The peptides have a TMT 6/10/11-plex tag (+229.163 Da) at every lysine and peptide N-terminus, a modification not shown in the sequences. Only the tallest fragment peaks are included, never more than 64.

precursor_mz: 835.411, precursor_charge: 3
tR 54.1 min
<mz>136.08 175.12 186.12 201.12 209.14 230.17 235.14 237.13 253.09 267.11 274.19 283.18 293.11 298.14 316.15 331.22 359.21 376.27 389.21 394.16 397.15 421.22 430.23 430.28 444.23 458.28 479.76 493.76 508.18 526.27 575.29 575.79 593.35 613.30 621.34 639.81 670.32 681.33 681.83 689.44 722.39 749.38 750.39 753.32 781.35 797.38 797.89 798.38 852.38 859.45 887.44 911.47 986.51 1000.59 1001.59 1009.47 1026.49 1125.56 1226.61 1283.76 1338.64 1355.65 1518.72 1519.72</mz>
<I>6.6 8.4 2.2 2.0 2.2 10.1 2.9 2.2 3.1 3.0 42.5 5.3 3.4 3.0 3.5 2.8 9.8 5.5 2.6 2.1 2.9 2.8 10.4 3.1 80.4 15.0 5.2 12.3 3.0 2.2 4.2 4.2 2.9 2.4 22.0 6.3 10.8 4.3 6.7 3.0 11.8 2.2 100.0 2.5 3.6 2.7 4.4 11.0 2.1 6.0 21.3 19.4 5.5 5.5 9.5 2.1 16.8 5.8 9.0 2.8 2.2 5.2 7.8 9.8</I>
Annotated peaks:
136.08  Y immonium
175.12  y1
201.12  internal TV
209.14  internal HV-CO
230.17  intact tag
237.13  internal HV
253.09  internal HD
267.11  internal EH
274.19  y2
293.11  internal YE
298.14  internal TVD-H2O
316.15  internal TVD
331.22  a1
359.21  b1
389.21  y3
394.16  internal YET
397.15  internal GSHD
430.28  a2
444.23  b5^2
458.28  b2
493.76  b6^2
526.27  y4
575.29  b7^2
575.79  b7^2 13C
593.35  a3
613.30  y5
621.34  b3
639.81  b8^2
670.32  y6
681.33  b9-H2O^2
681.83  b9-H2O^2 13C
722.39  a4
750.39  b4
781.35  y7-NH3
797.38  b11^2
797.89  b11^2 13C
798.38  y7
859.45  a5
887.44  b5
911.47  y8
986.51  b6
1009.47  y9-NH3
1026.49  y9
1125.56  y10
1226.61  y11
1355.65  y12
1518.72  y13
1519.72  y13 13C
Leading candidate: EVYEHVYETVDIQGSHDVR
Assignment confidence: high, 99%
Other candidates: none found
Molecular formula: C107[13C]4H167N28[15N]O37; Matched intensity: 89%; Backbone bonds with an ion: 18 of 18; Protein match: Protein lin-7 homolog (veli, Q8IMT8); Position in protein: 52-70; Precursor neutral mass: 2503.211 Da; Stretches of unproven order: none

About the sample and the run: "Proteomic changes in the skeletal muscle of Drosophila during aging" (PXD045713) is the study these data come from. Species: Drosophila melanogaster. Conditions of this sample: run type: fraction series; strain: w1118; material: thorax (skeletal muscle), male; mixed conditions: age 1 week and 8 weeks; fraction: 1. The digesting enzyme was trypsin. Instrument used: Orbitrap Fusion. Fragmentation used: HCD.